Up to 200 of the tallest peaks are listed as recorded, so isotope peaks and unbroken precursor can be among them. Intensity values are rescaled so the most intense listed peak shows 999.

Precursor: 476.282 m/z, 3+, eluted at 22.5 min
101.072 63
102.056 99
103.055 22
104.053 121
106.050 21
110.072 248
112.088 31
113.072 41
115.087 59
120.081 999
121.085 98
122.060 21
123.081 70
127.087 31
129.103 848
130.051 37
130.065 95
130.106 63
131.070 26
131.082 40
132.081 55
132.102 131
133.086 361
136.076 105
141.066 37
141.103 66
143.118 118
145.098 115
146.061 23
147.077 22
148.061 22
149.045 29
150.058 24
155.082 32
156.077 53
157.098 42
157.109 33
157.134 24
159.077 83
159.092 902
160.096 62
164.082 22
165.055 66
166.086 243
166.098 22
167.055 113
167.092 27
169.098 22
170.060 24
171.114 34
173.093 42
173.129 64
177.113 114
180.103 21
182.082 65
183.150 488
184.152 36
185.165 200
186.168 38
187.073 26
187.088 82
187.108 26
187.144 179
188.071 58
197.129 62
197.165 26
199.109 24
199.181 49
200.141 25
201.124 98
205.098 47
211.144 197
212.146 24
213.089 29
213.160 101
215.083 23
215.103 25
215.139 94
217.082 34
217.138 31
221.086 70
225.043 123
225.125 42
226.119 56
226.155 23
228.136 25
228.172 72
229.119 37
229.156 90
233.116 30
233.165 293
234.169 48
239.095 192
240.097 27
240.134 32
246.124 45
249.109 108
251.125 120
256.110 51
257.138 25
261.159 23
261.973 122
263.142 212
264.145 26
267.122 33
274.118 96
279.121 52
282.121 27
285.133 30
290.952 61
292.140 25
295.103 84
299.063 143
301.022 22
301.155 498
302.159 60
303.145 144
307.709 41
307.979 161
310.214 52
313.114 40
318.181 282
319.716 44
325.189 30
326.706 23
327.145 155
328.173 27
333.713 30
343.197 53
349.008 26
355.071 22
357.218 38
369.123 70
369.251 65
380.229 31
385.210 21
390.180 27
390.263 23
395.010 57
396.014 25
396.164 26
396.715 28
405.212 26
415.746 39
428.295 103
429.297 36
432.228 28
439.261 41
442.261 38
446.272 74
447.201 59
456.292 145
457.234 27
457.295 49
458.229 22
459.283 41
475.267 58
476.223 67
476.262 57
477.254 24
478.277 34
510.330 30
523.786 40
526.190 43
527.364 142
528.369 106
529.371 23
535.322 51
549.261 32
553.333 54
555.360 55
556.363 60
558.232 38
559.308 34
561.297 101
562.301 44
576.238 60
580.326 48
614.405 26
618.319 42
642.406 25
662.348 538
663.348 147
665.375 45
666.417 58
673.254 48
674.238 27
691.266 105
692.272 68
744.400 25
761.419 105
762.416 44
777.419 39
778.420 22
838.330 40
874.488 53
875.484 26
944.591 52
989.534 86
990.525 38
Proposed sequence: PIVKDLVTDRSAL
How sure: 99%
Lower-ranked matches: none found
Protein match: Succinate dehydrogenase/fumarate reductase, Fe-S protein subunit (sdhB, A0A0K2GJ86)
Residues: 108-120
Residues whose order the peaks leave open: P1-I2, R10-A12
Assigned peaks: 132.102: y1, 446.272: y4, 561.297: y5, 662.348: y6, 761.419: y7, 874.488: y8, 989.534: y9, 559.308: y10++, 211.144: b2, 310.214: b3, 553.333: b5, 666.417: b6, 333.713: b6++, 744.400: y7-NH3, 535.322: b5-H2O, 183.150: a2, 112.088: Imm-R-NH3, 184.152: a2 isotope, 212.146: b2 isotope, 562.301: y5 isotope, 663.348: y6 isotope, 875.484: y8 isotope

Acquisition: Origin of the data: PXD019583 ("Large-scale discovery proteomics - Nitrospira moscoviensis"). Sample origin: Nitrospira moscoviensis. Conditions of this sample: strain: M-1; genome: NZ_CP011801.1; material: cells; medium: NOB mineral salts medium with nitrite; setting: membrane bioreactor, steady state; extract: membrane protein fraction (DDM solubilised). Protease: chymotrypsin. Tandem mass spectra were obtained on Q Exactive.